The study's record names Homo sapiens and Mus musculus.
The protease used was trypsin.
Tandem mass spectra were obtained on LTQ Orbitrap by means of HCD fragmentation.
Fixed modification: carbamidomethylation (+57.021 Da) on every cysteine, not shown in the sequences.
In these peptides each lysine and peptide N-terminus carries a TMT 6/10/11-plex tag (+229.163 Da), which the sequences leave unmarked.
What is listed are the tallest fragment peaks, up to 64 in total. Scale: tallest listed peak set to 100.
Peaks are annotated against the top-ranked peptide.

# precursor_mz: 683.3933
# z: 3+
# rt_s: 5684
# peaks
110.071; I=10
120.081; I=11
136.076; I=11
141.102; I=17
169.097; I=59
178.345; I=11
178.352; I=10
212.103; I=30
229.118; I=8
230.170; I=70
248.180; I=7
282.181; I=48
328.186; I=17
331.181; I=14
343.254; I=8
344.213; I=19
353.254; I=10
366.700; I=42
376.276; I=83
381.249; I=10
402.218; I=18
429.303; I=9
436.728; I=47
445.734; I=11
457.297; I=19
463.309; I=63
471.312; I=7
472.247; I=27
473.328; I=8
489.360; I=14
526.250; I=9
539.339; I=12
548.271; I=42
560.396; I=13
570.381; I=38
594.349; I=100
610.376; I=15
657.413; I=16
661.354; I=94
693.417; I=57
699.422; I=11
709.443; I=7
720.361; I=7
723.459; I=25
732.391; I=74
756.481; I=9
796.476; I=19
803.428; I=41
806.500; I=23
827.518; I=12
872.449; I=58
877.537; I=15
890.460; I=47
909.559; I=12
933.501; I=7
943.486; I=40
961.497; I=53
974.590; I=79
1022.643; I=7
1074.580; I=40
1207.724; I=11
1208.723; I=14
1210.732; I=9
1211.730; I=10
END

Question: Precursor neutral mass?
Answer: The calculation (m/z − 1.00728) × 3 returns 2047.158 Da.

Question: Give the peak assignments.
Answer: 141.10 is int(PA-CO), 169.10 is int(PA), 230.17 is whole tag, 282.18 is int(ALP), 376.28 is y1, 381.25 is int(PALV), 463.31 is y2, 548.27 is b3, 594.35 is y3, 661.35 is b4, 693.42 is y4, 732.39 is b5, 803.43 is b6, 806.50 is y5, 872.45 is b7-H2O, 877.54 is y6, 890.46 is b7, 933.50 is a8, 943.49 is b8-H2O, 961.50 is b8, 974.59 is y7, 1074.58 is b9

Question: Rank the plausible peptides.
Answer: CSALAASALPALVMSK
Estimated confidence: secure, 99%
Alternative assignments: none close